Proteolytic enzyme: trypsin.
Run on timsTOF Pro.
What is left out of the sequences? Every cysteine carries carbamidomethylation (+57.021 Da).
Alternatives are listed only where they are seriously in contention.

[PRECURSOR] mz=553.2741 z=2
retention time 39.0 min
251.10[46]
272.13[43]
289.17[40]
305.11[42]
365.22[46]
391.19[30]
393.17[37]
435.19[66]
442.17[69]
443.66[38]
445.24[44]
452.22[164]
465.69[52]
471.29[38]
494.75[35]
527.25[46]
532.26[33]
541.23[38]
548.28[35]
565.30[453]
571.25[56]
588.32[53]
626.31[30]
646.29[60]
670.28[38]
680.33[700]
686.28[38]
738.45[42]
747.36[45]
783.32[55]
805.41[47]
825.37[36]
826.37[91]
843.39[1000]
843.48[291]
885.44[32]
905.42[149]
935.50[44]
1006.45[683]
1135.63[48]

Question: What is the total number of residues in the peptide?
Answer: A total of 8 residues.

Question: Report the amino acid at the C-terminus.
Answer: R (arginine).

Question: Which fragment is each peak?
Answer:
289.17	y2 +NR
452.22	y3 +Y
565.30	y4 +L
680.33	y5 +D
843.39	y6 +Y
1006.45	y7 +Y
541.23	b4
272.13	y2-NH3
435.19	y3-NH3
548.28	y4-NH3
825.37	y6-H2O
826.37	y6-NH3
391.19	int LYN

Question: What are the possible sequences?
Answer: VYYDLYNR
Conf.: 0.90

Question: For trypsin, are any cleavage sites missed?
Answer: None.

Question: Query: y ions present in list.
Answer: y2, y3, y4, y5, y6 and y7.